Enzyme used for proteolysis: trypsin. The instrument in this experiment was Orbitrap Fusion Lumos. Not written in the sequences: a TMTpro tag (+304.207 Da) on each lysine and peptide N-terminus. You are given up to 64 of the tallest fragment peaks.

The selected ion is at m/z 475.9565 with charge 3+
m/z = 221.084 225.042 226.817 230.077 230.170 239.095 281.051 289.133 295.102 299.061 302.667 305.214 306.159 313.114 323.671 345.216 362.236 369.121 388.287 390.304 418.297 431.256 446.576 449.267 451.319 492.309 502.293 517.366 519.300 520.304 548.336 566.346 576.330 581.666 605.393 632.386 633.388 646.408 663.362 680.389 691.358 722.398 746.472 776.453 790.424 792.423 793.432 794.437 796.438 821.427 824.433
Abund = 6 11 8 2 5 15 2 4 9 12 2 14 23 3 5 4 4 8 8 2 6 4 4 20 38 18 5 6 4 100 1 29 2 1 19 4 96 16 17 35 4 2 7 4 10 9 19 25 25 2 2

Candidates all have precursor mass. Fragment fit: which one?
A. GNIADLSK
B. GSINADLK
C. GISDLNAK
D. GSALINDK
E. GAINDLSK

D, that is, GSALINDK.

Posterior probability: 99%
What each peak is: b3 = 520.30, b4 = 633.39, y1 = 451.32, y3 = 680.39, y2 = 566.35, b2 = 449.27, a4 = 605.39, a3 = 492.31, y3-NH3 = 663.36, intact tag = 305.21, b5 = 746.47, b3-H2O = 502.29, y4-NH3 = 776.45, b2-H2O = 431.26, b1 = 362.24, internal ND = 230.08, y2-H2O = 548.34